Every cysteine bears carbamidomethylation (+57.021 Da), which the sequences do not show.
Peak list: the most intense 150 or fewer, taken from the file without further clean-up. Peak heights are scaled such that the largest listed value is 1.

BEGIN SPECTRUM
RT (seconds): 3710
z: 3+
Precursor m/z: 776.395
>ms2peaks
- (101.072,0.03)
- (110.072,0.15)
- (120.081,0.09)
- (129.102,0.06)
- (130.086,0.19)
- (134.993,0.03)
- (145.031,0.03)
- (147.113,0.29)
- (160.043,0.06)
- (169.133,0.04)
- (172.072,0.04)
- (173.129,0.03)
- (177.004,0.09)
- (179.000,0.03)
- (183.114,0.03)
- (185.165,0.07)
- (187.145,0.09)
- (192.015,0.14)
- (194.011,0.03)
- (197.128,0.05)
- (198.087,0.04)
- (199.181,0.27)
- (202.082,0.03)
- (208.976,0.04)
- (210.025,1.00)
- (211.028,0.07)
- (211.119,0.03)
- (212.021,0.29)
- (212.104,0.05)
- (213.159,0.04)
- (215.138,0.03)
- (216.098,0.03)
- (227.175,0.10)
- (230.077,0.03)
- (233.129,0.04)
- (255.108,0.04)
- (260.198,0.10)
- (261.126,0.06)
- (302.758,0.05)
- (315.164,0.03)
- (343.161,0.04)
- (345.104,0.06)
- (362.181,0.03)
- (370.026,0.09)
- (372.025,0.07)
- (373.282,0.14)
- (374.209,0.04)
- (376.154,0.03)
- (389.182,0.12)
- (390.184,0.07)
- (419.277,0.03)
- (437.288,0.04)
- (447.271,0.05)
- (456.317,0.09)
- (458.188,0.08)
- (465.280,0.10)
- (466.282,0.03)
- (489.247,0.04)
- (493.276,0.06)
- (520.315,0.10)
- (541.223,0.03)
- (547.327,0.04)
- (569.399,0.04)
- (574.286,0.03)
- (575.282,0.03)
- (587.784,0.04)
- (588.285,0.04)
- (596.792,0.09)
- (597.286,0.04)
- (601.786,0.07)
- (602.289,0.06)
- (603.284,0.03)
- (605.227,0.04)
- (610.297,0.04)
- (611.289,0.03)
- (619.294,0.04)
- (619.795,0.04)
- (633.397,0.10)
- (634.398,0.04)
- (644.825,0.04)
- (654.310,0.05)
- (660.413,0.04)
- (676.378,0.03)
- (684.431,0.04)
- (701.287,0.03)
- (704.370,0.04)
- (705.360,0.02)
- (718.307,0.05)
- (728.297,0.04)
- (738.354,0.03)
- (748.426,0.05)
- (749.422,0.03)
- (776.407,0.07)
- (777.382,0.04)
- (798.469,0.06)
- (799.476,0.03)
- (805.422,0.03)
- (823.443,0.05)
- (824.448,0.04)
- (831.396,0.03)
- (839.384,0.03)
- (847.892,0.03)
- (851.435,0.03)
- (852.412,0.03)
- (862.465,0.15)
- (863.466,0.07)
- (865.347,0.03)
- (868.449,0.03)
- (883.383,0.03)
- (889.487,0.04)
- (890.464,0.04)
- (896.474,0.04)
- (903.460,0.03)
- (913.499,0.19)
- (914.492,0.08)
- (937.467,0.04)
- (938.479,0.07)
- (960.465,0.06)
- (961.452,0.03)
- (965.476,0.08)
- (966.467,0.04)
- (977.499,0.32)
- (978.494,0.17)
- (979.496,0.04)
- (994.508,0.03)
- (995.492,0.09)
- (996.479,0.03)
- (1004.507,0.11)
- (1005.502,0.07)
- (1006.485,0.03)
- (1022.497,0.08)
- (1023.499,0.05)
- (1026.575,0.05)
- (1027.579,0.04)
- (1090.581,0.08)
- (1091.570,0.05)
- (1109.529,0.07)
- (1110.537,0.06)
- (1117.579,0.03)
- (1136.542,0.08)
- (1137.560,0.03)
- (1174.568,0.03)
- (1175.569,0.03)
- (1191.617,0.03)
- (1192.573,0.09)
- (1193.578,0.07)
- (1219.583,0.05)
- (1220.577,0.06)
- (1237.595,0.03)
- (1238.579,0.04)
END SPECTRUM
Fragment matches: 110.072 immonium H, 120.081 immonium F, 129.102 y1-H2O, 130.086 y1-NH3, 147.113 y1, 187.145 y3++, 227.175 a2, 260.198 y2, 343.161 internal-LDN, 345.104 internal-DND, 373.282 y3, 374.209 internal-IM[Oxidation]L, 376.154 internal-DIM[Oxidation], 456.317 y4-CH4SO, 458.188 internal-LDND, 465.280 a4, 466.282 a4 M+1, 489.247 y8++, 493.276 b4, 520.315 y4, 569.399 y5-CH4SO, 610.297 b11-H2O++, 619.294 b11++, 619.795 b11++ M+1, 633.397 y5, 634.398 y5 M+1, 644.825 y11-NH3++, 676.378 a6, 684.431 y6-CH4SO, 704.370 b6, 748.426 y6, 798.469 y7-CH4SO, 799.476 y7-CH4SO M+1, 823.443 a7, 824.448 a7 M+1, 839.384 b15-NH3++, 847.892 b15++, 851.435 b7, 862.465 y7, 863.466 y7 M+1, 913.499 y8-CH4SO, 960.465 y8-NH3, 965.476 b8, 977.499 y8, 978.494 y8 M+1, 979.496 y8 M+2, 994.508 a9, 1004.507 b9-H2O, 1005.502 b9-H2O M+1, 1022.497 b9, 1023.499 b9 M+1, 1026.575 y9-CH4SO, 1027.579 y9-CH4SO M+1, 1090.581 y9, 1136.542 b10, 1191.617 y10, 1219.583 b11-H2O, 1220.577 b11-NH3, 1237.595 b11
Proposed peptide: [Formyl]-IITHPNFNGNTLDNDIM[Oxidation]LIK [low, 40%] or IIT[Formyl]HPNFNGNTLDNDIM[Oxidation]LIK [very low, 35%]

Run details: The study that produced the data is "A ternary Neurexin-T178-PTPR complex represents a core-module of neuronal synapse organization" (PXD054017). Organisms in this study: Mus musculus and Rattus norvegicus. The sample: genotype: T178B knockdown (shRNA); treatment: affinity purification with anti-PTPRS; method: Q Exactive HF-X, HCD top25. Enzymatic digestion was performed using trypsin.